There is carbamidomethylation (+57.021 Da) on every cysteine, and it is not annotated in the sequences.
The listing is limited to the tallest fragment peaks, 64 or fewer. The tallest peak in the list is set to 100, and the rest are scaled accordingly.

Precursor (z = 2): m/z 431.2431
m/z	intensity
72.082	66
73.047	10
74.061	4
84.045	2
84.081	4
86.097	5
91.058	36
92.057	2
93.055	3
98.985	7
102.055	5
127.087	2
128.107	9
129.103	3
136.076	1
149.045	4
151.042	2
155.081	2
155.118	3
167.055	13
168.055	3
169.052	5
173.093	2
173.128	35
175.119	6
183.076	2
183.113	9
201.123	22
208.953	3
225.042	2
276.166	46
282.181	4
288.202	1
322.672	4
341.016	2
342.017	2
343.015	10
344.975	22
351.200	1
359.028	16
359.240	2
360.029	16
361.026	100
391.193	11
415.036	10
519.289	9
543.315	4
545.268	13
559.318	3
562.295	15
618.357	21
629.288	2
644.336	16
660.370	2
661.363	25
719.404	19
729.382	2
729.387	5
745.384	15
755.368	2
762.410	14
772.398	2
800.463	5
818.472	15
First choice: VTVK(carb)DTR
Probability correct: 90%
Modifications: carbamylation on K4; Molecular formula: C35H64N12O13; Bonds covered: 6 of 6; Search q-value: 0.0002; Protein match: Probable malate:quinone oxidoreductase 2 (mqo2, Q9HVF1); Protein positions: 222-228; Precursor neutral mass: 860.472 Da
Identified fragments: imm V (72.082); y2+ (276.166); a2+ (173.128); y5+ (661.363); b2+ (201.123); y5-NH3+ (644.336); y4+ (562.295); y6-NH3+ (745.384); y6+ (762.410); y4-NH3+ (545.268); y3+ (391.193); b2-H2O+ (183.113); y1+ (175.119); b3-H2O+ (282.181); imm T (74.061); y5-NH3++ (322.672)

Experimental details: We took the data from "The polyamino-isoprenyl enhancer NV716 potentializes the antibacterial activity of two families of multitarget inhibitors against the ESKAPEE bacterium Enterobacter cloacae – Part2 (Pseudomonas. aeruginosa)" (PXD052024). The sample was prepared from Pseudomonas aeruginosa BWHPSA046. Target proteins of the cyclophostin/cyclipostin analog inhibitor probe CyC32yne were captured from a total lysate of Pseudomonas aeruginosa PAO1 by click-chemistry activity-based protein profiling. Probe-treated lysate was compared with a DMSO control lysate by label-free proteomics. The sample: strain: PAO1; material: total cell lysate; extract: streptavidin enrichment of desthiobiotin-clicked proteins. Protease: trypsin. Spectra were acquired on Q Exactive Plus. These are deconvoluted peaks, so an ion of higher charge, the precursor included, can appear at its 1+ m/z.